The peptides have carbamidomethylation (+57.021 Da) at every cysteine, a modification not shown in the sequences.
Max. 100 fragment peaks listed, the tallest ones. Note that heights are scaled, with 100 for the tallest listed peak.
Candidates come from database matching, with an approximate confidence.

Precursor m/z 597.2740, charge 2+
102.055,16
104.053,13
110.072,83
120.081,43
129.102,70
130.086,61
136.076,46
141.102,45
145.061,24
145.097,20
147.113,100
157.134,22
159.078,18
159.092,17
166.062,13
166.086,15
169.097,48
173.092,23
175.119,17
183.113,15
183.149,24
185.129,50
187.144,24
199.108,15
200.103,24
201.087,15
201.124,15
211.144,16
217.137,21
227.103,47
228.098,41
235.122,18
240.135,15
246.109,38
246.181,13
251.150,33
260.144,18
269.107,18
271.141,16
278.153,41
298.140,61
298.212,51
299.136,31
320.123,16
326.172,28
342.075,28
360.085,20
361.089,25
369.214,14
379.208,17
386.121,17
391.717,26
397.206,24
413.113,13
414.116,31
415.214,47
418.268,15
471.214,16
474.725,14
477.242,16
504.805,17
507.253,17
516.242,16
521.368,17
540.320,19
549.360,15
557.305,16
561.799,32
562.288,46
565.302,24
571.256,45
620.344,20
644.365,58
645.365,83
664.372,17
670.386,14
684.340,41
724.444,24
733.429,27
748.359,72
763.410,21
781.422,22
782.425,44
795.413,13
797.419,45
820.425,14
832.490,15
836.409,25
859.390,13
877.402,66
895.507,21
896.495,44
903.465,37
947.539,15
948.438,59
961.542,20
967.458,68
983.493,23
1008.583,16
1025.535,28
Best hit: SGTAEWFHMK, probability 0.99
PTMs: none
Error: -0.1 ppm
Backbone bonds with an ion: 7 of 9
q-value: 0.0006
Protein match: Unc-13 homolog D (UNC13D, A0A8V1AQ62)
Residues the ladder does not order: S1-G2, W6-F7
Fragment matches: imm E = 102.055; imm M = 104.053; imm H = 110.072; imm F = 120.081; y1-H2O = 129.102; y1-NH3 = 130.086; b2 = 145.061; y1 = 147.113; imm W = 159.092; b3-H2O = 228.098; b3 = 246.109; y2-H2O = 260.144; y2 = 278.153; b4-H2O = 299.136; y3 = 415.214; internal WFH = 471.214; y7(2+) = 474.725; y8-H2O(2+) = 516.242; y5 = 748.359; y6-H2O = 859.390; y6 = 877.402; y7 = 948.438
Further peaks fit a co-eluting peptide: LALLHPEATVK, charge 2, m/z 596.36; its peaks: b2 = 185.129; y2 = 246.181; b3 = 298.212; y4 = 418.268; y6 = 644.365; y7 = 781.422

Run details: Enzymatic digestion was performed using trypsin. How were the spectra acquired? On Q Exactive, using HCD.